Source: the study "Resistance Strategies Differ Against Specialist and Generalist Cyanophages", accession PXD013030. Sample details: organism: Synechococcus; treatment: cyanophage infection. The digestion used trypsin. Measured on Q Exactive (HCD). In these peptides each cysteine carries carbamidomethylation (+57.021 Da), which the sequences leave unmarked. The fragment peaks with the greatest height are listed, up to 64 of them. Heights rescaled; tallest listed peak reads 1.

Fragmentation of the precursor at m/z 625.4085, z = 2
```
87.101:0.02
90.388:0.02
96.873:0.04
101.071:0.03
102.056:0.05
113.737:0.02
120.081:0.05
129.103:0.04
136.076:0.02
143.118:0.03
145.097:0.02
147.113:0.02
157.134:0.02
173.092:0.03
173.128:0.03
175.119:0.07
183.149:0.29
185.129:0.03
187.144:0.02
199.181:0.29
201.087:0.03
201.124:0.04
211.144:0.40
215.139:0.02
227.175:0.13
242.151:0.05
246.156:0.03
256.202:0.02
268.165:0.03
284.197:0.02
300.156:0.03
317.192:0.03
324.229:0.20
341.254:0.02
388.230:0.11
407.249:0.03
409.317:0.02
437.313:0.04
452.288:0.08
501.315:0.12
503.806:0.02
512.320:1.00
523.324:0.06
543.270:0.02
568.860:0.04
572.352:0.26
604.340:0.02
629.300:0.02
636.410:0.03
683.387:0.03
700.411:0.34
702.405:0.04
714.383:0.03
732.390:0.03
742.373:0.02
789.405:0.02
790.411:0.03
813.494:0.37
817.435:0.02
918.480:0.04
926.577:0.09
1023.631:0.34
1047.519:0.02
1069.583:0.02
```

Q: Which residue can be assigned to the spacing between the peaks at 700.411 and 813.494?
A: A difference of 113.083 is observed; it matches leucine or isoleucine (L/I), residue mass 113.084.

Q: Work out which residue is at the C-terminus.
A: It is arginine (R).

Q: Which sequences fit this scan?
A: LLPLLQAIAAAR - very likely

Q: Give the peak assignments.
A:
y1 175.119
y2 246.156
y3 317.192
y4 388.230
y5 501.315
y6 572.352
y7 700.411
y8 813.494
y8^2 407.249
y9 926.577
y10 1023.631
y10^2 512.320
y11^2 568.860
b2 227.175
b3 324.229
b4 437.313
y7-NH3 683.387
y10-NH3^2 503.806
a2 199.181
a4 409.317
internal AI-CO 157.134
internal LP-CO 183.149
internal AI 185.129
internal LP 211.144
internal LQ 242.151
internal PLLQ 452.288
internal PLLQA 523.324
internal PLLQAI 636.410
immonium Q 101.071

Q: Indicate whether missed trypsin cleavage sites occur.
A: No site was missed.

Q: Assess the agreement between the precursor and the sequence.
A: The calculated m/z is 625.4032, so the error is +8.5 ppm.

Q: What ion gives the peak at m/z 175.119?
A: mz=175.119; ion=y1; description=the last residue (R), charge 1+